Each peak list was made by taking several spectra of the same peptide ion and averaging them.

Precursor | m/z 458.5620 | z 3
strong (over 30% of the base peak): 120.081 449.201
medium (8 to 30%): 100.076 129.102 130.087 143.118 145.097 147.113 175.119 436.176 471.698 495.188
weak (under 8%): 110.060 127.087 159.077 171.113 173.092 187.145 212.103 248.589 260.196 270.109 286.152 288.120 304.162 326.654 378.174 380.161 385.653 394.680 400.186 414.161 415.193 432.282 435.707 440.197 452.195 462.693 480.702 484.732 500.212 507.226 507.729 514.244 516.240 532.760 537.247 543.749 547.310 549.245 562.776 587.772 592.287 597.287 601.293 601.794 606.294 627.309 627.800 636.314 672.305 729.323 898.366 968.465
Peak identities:
y1: 147.113
y2: 260.196
y4: 432.282
y9++: 516.240
y11++: 601.293
b2: 173.092
y1-H2O: 129.102
y1-NH3: 130.087
y9-NH3++: 507.729
y11-H2O++: 592.287
b3-H2O: 212.103
a2: 145.097
F immonium: 120.081
y11++ isotope: 601.794
Sequence: ATGLDALFDATIK and a potassium ion in place of a proton (+37.956 Da), position not fixed by the fragments, probability 0.90
Source protein: Phosphopentomutase (deoB, P0A6K6)
Organism: Escherichia coli

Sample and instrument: Origin (species): Escherichia coli. Precursors were fragmented using HCD.